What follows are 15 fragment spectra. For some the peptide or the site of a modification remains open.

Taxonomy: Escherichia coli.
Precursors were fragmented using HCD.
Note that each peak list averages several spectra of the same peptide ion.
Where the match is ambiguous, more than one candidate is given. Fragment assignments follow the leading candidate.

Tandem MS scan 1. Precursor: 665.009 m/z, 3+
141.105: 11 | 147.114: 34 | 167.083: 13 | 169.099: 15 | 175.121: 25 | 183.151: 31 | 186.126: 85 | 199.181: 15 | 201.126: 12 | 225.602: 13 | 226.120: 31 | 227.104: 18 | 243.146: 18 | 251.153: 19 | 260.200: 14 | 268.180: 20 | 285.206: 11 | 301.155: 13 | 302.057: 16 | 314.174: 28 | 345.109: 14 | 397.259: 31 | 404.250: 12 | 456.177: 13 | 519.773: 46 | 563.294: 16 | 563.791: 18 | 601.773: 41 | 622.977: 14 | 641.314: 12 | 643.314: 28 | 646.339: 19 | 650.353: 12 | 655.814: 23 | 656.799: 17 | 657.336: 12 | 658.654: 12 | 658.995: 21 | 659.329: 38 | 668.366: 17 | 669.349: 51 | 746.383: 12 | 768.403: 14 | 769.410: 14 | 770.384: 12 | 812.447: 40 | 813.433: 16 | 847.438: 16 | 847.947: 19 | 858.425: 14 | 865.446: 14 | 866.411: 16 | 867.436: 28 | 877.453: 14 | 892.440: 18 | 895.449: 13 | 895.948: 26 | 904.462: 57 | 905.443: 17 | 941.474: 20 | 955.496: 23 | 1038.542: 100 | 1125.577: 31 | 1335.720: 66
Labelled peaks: 147.11 y_1, 260.20 y_2, 397.26 y_3, 812.45 y_6, 1038.54 y_8, 519.77 y_8²⁺, 1125.58 y_9, 563.29 y_9²⁺, 1335.72 y_11, 668.37 y_11²⁺, 904.46 y_15²⁺, 186.13 b_2, 301.16 b_3, 955.50 b_9, 867.44 b_15²⁺, 895.45 y_15-H2O²⁺, 895.95 y_15-NH3²⁺, 169.10 b_2-NH3, 858.43 b_15-H2O²⁺, 659.33 prec-NH3³⁺, 201.13 int. LS, 227.10 int. PE, 243.15 int. NK, 251.15 int. HL, 345.11 int. N(+0.98)DN, 563.79 y_9²⁺ 13C
Top candidate: GKN(+0.98)DNKPLSPETWQHLK (prob. 0.55) / GKNDN(+0.98)KPLSPETWQHLK (prob. 0.45)
The fragments leave the site open.

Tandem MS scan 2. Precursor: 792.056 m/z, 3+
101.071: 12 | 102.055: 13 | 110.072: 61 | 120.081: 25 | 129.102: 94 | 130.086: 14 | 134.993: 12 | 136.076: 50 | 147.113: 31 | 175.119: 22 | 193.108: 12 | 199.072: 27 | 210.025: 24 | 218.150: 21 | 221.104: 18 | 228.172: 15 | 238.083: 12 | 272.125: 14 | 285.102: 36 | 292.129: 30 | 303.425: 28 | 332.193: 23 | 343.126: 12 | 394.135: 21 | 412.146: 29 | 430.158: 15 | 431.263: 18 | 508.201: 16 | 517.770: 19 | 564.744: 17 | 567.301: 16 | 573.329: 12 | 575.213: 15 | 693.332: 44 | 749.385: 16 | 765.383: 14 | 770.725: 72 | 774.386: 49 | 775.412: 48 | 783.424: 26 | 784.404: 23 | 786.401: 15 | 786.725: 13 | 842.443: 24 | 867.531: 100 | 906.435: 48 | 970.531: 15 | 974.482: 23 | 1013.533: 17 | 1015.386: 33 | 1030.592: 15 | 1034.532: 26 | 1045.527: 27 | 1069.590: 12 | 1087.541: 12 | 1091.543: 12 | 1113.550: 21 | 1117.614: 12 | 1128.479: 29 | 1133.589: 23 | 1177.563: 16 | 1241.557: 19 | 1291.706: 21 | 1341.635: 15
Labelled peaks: 147.11 y_1, 218.15 y_2, 332.19 y_3, 906.44 y_9, 1034.53 y_10, 517.77 y_10²⁺, 1133.59 y_11, 567.30 y_11²⁺, 1045.53 y_20²⁺, 285.10 b_2, 1015.39 b_9, 508.20 b_9²⁺, 1128.48 b_10, 564.74 b_10²⁺, 1241.56 b_11, 129.10 y_1-H2O, 130.09 y_1-NH3, 842.44 y_9-CH4SO, 970.53 y_10-CH4SO, 1069.59 y_11-CH4SO, 1013.53 y_20-CH4SO²⁺, 221.10 b_2-CH4SO, 1177.56 b_11-CH4SO, 770.73 prec-CH4SO³⁺, 272.13 int. EAA, 102.06 imm E, 110.07 imm H
Top candidate: HM(+15.99)GWTEAADLIVKGM(+15.99)EGAINAK (prob. 0.90)
Modified residues: oxidation on M2 and oxidation on M15
Molecular formula: C102H164N28O33S2
Matched intensity: 46%

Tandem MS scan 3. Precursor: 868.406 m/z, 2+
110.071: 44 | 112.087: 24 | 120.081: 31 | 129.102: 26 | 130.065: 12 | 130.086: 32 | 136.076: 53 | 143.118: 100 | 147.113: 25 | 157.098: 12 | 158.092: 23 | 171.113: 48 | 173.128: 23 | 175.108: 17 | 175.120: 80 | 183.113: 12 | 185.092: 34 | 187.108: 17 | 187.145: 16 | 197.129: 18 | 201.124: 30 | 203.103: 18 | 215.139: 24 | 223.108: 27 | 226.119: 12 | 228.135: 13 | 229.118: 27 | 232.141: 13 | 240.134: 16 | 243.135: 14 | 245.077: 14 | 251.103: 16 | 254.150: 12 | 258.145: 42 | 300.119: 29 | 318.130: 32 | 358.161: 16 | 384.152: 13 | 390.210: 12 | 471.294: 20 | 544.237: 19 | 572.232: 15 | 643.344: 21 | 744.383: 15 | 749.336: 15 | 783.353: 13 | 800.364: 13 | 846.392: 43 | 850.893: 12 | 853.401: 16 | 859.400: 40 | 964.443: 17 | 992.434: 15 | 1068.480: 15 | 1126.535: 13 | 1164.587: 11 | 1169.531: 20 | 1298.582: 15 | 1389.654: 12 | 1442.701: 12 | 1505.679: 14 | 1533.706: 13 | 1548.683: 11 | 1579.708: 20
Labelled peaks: 175.12 y_1, 232.14 y_2, 390.21 y_4, 744.38 y_7, 1164.59 y_11, 783.35 y_14²⁺, 171.11 b_2, 258.15 b_3, 572.23 b_5, 992.43 b_9, 158.09 y_1-NH3, 1298.58 y_12-NH3, 1548.68 y_14-NH3, 240.13 b_3-H2O, 143.12 a_2, 544.24 a_5, 964.44 a_9, 859.40 prec-H2O²⁺, 112.09 imm R-NH3, 120.08 imm F, 136.08 imm Y
Top candidate: GISYETATFPWAASGR with a sodium ion in place of a proton (+21.982 Da); the site is not settled (prob. 0.90)

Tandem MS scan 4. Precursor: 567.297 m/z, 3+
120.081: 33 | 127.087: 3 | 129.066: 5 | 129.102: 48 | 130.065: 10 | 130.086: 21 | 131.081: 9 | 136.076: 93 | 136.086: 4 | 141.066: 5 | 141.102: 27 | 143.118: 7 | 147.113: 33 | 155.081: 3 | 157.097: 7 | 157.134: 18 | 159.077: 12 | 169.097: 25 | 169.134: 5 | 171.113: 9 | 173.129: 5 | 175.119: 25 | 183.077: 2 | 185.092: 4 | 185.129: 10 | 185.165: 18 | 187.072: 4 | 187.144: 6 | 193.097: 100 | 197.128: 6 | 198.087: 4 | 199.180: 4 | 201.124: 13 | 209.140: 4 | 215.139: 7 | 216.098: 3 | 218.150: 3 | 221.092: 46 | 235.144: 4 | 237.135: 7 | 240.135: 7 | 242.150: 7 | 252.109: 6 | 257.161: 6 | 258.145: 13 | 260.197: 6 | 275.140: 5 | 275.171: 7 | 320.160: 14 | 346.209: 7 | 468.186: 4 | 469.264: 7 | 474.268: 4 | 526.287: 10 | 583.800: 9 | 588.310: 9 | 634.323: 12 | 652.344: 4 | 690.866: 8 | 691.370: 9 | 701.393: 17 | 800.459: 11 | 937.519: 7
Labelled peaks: 147.11 y_1, 275.17 y_2, 346.21 y_3, 474.27 y_4, 588.31 y_5, 701.39 y_6, 800.46 y_7, 937.52 y_8, 469.26 y_8²⁺, 526.29 y_9²⁺, 583.80 y_10²⁺, 634.32 y_11²⁺, 690.87 y_12²⁺, 221.09 b_2, 320.16 b_3, 129.10 y_1-H2O, 130.09 y_1-NH3, 257.16 y_2-H2O, 258.15 y_2-NH3, 193.10 a_2, 187.14 int. LT-CO, 197.13 int. LT-H2O, 209.14 int. HV-CO, 215.14 int. LT, 237.14 int. HV, 252.11 int. NH, 468.19 int. TN(+0.98)NH, 136.08 imm Y, 691.37 y_12²⁺ 13C
Top candidate: GYVLTN(+0.98)NHVINQAQK (prob. 0.80) / GYVLTNN(+0.98)HVINQAQK (prob. 0.20)
The fragments leave the site open.

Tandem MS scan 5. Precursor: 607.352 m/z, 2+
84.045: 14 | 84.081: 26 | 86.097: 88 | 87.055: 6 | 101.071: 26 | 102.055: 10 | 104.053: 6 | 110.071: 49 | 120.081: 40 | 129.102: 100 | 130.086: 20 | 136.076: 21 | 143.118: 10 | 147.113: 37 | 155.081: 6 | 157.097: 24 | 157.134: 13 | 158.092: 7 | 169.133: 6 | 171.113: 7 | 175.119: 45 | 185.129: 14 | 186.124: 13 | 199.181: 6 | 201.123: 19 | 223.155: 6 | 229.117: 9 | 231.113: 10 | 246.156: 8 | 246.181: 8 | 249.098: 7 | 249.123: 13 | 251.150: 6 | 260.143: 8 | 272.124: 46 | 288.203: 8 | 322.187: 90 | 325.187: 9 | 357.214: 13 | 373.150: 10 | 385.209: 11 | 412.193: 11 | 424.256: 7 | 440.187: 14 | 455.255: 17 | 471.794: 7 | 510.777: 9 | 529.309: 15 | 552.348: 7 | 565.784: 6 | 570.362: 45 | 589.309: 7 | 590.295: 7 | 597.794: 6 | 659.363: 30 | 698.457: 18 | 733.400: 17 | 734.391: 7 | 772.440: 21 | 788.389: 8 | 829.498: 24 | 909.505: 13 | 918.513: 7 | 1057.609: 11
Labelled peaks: 147.11 y_1, 246.18 y_2, 570.36 y_6, 698.46 y_7, 829.50 y_8, 471.79 y_9²⁺, 1057.61 y_10, 529.31 y_10²⁺, 157.10 b_2, 272.12 b_3, 385.21 b_4, 130.09 y_1-NH3, 129.10 a_2, 357.21 a_4, 325.19 int. PGGL, 424.26 int. PGGLV, 84.08 imm K-NH3, 86.10 imm L/I, 104.05 imm M
Top candidate: GVDIMKPGGLVK (prob. 0.99)
Modified residues: none
Molecular formula: C54H96N14O15S
Matched intensity: 43%

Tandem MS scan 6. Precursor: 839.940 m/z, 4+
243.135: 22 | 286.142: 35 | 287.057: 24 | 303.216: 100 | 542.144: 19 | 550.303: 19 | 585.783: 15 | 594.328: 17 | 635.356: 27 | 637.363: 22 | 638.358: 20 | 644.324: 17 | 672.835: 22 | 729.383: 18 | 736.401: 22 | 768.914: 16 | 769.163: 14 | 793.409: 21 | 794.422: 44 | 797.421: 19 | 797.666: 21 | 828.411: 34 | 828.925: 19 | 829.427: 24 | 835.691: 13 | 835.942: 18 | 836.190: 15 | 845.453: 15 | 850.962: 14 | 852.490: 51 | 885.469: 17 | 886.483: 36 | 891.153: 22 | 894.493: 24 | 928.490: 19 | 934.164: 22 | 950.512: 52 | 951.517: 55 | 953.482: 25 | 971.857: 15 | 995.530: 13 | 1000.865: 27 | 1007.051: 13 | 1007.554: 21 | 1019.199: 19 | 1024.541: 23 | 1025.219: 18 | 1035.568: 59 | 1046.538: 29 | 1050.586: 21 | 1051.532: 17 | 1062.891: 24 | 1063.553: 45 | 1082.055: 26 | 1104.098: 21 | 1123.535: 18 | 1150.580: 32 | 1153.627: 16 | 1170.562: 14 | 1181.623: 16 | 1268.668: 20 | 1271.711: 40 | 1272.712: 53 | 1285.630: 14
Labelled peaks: 303.22 y_2, 794.42 y_13²⁺, 850.96 y_14²⁺, 886.48 y_15²⁺, 950.51 y_16²⁺, 1007.05 y_17²⁺, 1035.57 y_18²⁺, 1104.10 y_19²⁺, 736.40 y_19³⁺, 1153.63 y_20²⁺, 845.45 y_22³⁺, 891.15 y_23³⁺, 934.16 y_24³⁺, 971.86 y_25³⁺, 1000.87 y_26³⁺, 1024.54 y_27³⁺, 1062.89 y_28³⁺, 797.42 y_28⁴⁺, 286.14 b_3, 1150.58 b_11, 644.32 b_12²⁺, 672.84 b_13²⁺, 729.38 b_14²⁺, 793.41 b_15²⁺, 828.93 b_16²⁺, 885.47 b_17²⁺, 835.69 prec-NH3⁴⁺, 243.14 int. IE, 797.67 y_28⁴⁺ 13C, 829.43 b_16²⁺ 13C, 835.94 prec-NH3⁴⁺ 13C, 836.19 prec-NH3⁴⁺ 13C2, 1007.55 y_17²⁺ 13C
Top candidate: GLDASIEHDIVHGLQALPSRIEQMLSQDKR (prob. 0.99)
Modified residues: none
Molecular formula: C143H238N44O47S
Matched intensity: 53%

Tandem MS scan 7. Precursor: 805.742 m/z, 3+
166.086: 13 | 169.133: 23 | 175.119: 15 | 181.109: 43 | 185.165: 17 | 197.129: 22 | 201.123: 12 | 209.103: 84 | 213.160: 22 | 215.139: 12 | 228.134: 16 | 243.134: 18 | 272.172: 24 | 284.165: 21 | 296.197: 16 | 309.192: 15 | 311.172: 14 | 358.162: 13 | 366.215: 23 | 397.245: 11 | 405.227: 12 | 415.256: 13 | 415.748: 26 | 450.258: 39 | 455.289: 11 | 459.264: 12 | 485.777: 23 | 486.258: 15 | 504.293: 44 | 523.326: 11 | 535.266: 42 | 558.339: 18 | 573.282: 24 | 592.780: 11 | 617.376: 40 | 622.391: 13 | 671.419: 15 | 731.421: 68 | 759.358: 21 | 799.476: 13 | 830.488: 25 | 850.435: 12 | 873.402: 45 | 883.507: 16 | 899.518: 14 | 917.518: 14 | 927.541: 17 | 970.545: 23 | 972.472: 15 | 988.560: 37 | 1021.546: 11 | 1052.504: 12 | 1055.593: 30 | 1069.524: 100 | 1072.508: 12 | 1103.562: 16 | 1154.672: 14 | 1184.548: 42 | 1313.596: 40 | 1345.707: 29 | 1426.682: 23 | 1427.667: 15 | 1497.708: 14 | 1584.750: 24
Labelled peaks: 573.28 y_5, 759.36 y_6, 873.40 y_7, 972.47 y_8, 1069.52 y_9, 535.27 y_9²⁺, 1184.55 y_10, 592.78 y_10²⁺, 1313.60 y_11, 1426.68 y_12, 1497.71 y_13, 1584.75 y_14, 209.10 b_2, 405.23 b_4, 504.29 b_5, 617.38 b_6, 309.19 b_6²⁺, 1052.50 y_9-NH3, 181.11 a_2, 169.13 int. PV-CO, 185.17 int. VL-CO, 197.13 int. PV, 213.16 int. VL, 215.14 int. LE-CO, 243.13 int. LE, 296.20 int. PVV, 311.17 int. PVN, 358.16 int. LED, 1427.67 y_12 13C
Top candidate: HAPVVLN(+0.98)VSALEDPVNWSAMHK (prob. 0.50) / HAPVVLNVSALEDPVN(+0.98)WSAMHK (prob. 0.45)
The fragments leave the site open.

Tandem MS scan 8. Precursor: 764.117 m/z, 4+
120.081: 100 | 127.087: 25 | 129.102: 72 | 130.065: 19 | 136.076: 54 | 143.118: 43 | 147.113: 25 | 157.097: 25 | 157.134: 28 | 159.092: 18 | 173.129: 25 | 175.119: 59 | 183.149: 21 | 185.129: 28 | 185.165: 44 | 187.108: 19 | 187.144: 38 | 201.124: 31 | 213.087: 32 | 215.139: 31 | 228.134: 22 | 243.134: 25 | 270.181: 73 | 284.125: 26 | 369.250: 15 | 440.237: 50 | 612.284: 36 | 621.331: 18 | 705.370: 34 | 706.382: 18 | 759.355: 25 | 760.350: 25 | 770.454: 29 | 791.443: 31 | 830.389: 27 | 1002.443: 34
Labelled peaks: 175.12 y_1, 440.24 y_4, 612.28 y_6, 759.36 y_7, 830.39 y_8, 1002.44 y_10, 157.10 b_2, 270.18 b_3, 369.25 b_4, 129.10 a_2, 157.13 int. LA-CO, 185.13 int. LA, 187.14 int. TL-CO, 215.14 int. TL, 243.13 int. LE, 120.08 imm F
Top candidate: GVIVAMTLEEAEAAVHDMLAGN(+0.98)AFGDAGHR (prob. 0.90)
Modified residues: deamidation on N22
Molecular formula: C130H205N37O44S2
Matched intensity: 54%

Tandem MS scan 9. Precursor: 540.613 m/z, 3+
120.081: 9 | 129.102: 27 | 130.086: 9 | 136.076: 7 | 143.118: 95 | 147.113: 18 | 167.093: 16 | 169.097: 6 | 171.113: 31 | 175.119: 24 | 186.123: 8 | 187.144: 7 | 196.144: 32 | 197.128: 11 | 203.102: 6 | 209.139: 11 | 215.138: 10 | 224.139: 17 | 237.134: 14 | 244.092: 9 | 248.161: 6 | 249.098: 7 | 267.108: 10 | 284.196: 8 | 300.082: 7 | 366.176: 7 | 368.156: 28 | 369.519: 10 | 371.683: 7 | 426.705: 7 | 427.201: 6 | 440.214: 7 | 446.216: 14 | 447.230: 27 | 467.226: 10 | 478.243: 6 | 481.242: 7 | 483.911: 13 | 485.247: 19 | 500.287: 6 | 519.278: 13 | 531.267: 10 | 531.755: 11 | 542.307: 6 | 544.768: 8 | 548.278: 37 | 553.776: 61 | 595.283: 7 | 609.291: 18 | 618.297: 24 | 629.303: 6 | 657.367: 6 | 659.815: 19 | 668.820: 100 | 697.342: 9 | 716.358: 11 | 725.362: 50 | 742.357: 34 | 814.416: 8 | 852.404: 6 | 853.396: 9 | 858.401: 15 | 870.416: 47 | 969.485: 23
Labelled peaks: 447.23 y_4, 742.36 y_7, 371.68 y_7²⁺, 870.42 y_8, 969.49 y_9, 485.25 y_9²⁺, 553.78 y_10²⁺, 618.30 y_11²⁺, 668.82 y_12²⁺, 446.22 y_12³⁺, 725.36 y_13²⁺, 483.91 y_13³⁺, 171.11 b_2, 284.20 b_3, 852.40 y_8-H2O, 853.40 y_8-NH3, 426.71 y_8-H2O²⁺, 427.20 y_8-NH3²⁺, 544.77 y_10-H2O²⁺, 609.29 y_11-H2O²⁺, 659.82 y_12-H2O²⁺, 716.36 y_13-H2O²⁺, 143.12 a_2, 187.14 int. IT-CO, 197.13 int. IT-H2O, 209.14 int. HV-CO, 215.14 int. IT, 237.13 int. HV, 249.10 int. EH-H2O, 267.11 int. EH, 366.18 int. EHV, 368.16 int. TEH, 467.23 int. TEHV, 481.24 int. ITEH
Top candidate: GLITEHVQHTGSQRG (prob. 0.99)
Modified residues: none
Molecular formula: C67H110N24O23
Matched intensity: 68%

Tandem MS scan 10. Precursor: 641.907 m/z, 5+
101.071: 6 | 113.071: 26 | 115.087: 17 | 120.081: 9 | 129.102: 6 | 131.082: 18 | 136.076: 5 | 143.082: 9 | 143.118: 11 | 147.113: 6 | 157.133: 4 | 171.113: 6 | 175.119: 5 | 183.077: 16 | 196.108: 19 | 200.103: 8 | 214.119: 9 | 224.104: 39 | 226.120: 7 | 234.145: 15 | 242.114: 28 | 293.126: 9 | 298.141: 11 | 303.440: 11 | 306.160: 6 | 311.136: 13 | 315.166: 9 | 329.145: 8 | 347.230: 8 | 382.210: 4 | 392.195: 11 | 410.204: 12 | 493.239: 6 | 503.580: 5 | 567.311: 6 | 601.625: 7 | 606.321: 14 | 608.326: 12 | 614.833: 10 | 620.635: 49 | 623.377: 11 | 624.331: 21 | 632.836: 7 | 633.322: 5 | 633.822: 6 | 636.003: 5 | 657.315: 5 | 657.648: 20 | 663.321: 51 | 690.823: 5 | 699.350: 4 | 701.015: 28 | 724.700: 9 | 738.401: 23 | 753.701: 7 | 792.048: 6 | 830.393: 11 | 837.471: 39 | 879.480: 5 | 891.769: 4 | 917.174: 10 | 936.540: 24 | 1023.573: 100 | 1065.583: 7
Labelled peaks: 175.12 y_1, 608.33 y_5, 503.58 y_13³⁺, 601.63 y_15³⁺, 620.64 y_16³⁺, 663.32 y_17³⁺, 701.02 y_18³⁺, 724.70 y_19³⁺, 753.70 y_20³⁺, 792.05 y_21³⁺, 830.39 y_22³⁺, 891.77 y_24³⁺, 171.11 b_2, 699.35 b_7-H2O, 143.12 a_2, 101.07 imm Q, 120.08 imm F
Top candidate: GLTNM(+15.99)ALDDSALQGFFGVDRSDRDPQHAR (prob. 0.99)
Modified residues: oxidation on M5
Molecular formula: C134H209N43O47S
Matched intensity: 26%

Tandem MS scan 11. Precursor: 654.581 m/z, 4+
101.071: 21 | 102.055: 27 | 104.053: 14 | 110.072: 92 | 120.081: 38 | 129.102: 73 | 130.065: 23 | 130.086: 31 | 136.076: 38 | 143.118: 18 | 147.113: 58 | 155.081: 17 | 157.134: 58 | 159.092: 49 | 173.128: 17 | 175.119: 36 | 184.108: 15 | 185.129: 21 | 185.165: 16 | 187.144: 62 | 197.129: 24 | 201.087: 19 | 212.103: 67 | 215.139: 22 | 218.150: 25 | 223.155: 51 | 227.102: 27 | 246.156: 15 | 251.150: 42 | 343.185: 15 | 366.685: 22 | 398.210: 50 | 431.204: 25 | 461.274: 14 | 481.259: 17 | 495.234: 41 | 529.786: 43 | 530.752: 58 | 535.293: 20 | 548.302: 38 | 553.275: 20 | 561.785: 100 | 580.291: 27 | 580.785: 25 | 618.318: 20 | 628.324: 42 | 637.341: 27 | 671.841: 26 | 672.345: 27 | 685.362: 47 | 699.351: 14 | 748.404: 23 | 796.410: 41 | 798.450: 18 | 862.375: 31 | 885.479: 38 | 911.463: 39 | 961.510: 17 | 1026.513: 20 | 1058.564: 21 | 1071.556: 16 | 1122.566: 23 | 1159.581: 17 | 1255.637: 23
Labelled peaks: 147.11 y_1, 461.27 y_5, 548.30 y_6, 685.36 y_7, 343.19 y_7²⁺, 798.45 y_8, 885.48 y_9, 1071.56 y_10, 1255.64 y_12, 628.32 y_12²⁺, 671.84 y_13²⁺, 251.15 b_2, 481.26 b_4, 618.32 b_5, 129.10 y_1-H2O, 130.09 y_1-NH3, 223.16 a_2, 101.07 imm Q, 102.06 imm E, 104.05 imm M, 110.07 imm H, 159.09 imm W, 672.35 y_13²⁺ 13C
Top candidate: HIVMHN(+0.98)EQAVISPSWSIHSGVGTK (prob. 0.99)
Modified residues: deamidation on N6
Molecular formula: C115H179N33O35S
Matched intensity: 39%

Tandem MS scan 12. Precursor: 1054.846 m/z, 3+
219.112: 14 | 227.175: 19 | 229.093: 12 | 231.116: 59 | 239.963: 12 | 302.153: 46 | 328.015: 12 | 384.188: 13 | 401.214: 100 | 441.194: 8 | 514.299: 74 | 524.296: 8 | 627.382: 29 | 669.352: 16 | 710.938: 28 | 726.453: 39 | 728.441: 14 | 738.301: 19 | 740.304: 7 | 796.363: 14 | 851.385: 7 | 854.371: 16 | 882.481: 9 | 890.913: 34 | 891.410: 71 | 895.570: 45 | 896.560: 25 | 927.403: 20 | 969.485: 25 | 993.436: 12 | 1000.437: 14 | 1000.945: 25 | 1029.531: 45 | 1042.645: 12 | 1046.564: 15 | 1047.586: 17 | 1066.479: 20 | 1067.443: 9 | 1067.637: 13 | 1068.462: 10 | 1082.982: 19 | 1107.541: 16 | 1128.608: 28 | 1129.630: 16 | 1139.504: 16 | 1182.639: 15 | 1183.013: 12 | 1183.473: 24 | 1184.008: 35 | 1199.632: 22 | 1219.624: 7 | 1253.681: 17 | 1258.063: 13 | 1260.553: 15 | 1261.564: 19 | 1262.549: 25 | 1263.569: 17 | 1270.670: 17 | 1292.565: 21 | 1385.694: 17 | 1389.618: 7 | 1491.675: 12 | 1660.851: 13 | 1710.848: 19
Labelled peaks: 401.21 y_3, 514.30 y_4, 627.38 y_5, 726.45 y_6, 896.56 y_8, 1067.64 y_10, 1182.64 y_11, 1253.68 y_12, 1660.85 y_15, 669.35 b_7, 384.19 y_3-NH3, 229.09 int. GNG
Top candidate: GVGQVEVSPN(+0.98)SVQGYDYEADGNGIVLLPER (prob. 0.90)
Modified residues: deamidation on N10
Molecular formula: C137H212N36O50
Matched intensity: 26%

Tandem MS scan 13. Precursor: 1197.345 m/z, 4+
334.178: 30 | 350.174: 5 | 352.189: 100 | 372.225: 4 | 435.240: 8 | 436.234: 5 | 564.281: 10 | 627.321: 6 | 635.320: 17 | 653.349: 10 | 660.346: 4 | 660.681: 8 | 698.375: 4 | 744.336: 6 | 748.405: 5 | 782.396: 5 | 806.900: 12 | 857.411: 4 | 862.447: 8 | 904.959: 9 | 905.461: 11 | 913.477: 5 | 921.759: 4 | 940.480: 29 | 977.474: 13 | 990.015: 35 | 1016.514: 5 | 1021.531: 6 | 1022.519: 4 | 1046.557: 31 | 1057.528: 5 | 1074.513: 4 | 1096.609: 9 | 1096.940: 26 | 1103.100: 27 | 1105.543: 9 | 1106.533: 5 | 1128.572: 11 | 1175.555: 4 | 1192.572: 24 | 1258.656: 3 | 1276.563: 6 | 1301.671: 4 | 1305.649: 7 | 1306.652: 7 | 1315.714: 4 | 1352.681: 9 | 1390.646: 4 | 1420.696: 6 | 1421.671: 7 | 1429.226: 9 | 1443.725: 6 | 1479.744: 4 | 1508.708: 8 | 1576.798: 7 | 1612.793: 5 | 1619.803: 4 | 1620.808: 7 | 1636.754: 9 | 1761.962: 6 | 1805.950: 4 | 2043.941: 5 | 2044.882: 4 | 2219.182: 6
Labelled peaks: 435.24 y_3, 564.28 y_4, 635.32 y_5, 748.41 y_6, 1106.53 y_9, 1306.65 y_11, 1421.67 y_12, 1508.71 y_13, 2044.88 y_17, 436.23 b_5, 1016.51 b_10, 1612.79 b_16, 806.90 b_16²⁺, 904.96 b_18²⁺, 940.48 b_19²⁺, 627.32 b_19³⁺, 990.02 b_20²⁺, 660.35 b_20³⁺, 1046.56 b_21²⁺, 1103.10 b_22²⁺, 1258.66 b_25²⁺, 1175.56 y_10-H2O, 653.35 int. PDVILD, 660.68 b_20³⁺ 13C, 905.46 b_18²⁺ 13C
Top candidate: GLGHAVLC(+57.02)AHPVVGDEPVAVILPDVILDEYESDLSQDN(+0.98)LAEM(+15.99)IR (prob. 0.75) / GLGHAVLC(+57.02)AHPVVGDEPVAVILPDVILDEYESDLSQ(+0.98)DNLAEM(+15.99)IR (prob. 0.15)
The fragments leave the site open.

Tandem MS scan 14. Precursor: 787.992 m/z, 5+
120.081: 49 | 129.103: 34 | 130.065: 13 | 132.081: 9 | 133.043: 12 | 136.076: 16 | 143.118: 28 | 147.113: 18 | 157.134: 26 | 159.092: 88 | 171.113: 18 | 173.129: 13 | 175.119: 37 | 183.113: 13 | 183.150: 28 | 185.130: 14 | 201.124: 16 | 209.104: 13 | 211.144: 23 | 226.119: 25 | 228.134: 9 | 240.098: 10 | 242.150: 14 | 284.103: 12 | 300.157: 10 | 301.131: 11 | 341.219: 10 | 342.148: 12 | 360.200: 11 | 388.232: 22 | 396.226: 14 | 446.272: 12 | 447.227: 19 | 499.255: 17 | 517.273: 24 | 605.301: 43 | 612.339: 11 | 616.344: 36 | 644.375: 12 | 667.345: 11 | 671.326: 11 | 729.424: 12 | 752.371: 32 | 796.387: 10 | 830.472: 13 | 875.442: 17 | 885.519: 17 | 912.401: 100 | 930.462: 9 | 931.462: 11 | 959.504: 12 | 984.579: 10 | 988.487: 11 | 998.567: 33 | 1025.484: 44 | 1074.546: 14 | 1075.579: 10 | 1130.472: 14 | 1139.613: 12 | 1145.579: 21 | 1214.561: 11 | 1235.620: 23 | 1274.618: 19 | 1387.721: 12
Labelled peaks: 147.11 y_1, 667.35 y_7, 796.39 y_8, 209.10 b_2, 988.49 b_8, 671.33 b_12²⁺, 129.10 y_1-H2O, 201.12 y_2-NH3, 605.30 b_11-H2O²⁺, 120.08 imm F, 136.08 imm Y
Top candidate: HAHLTHQYPAANAQVTAAPQAITLN(+0.98)FSEGVETGFSGAK (prob. 0.50) / HAHLTHQYPAAN(+0.98)AQVTAAPQAITLNFSEGVETGFSGAK (prob. 0.05)
The fragments leave the site open.

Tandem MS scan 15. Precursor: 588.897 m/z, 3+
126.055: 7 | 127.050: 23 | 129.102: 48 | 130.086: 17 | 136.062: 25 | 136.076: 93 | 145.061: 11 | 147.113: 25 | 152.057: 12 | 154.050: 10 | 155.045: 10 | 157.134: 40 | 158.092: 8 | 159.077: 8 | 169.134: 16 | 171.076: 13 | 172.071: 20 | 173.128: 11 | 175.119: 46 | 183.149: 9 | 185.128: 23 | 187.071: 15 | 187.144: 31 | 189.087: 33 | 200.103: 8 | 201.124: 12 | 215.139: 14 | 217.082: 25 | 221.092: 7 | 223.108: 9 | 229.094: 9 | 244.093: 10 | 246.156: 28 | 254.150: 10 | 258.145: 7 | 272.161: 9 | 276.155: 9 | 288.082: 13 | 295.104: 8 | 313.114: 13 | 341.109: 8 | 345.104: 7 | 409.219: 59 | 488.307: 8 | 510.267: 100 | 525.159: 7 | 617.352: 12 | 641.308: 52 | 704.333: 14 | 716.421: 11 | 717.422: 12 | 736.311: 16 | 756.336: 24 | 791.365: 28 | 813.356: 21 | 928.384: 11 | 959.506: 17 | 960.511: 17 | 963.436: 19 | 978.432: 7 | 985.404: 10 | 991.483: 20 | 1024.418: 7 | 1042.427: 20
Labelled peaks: 175.12 y_1, 246.16 y_2, 409.22 y_3, 510.27 y_4, 641.31 y_5, 756.34 y_6, 813.36 y_7, 928.38 y_8, 985.40 y_9, 1042.43 y_10, 172.07 b_2, 229.09 b_3, 158.09 y_1-NH3, 1024.42 y_10-H2O, 155.05 b_2-NH3, 341.11 b_4-NH3, 159.08 int. GE-CO, 187.07 int. GE, 221.09 int. YG, 288.08 int. N(+0.98)GD, 345.10 int. GN(+0.98)GD, 136.08 imm Y
Top candidate: GNGEDSYGGN(+0.98)GDMTYAR (prob. 0.99)
Modified residues: deamidation on N10
Molecular formula: C70H101N21O31S
Matched intensity: 46%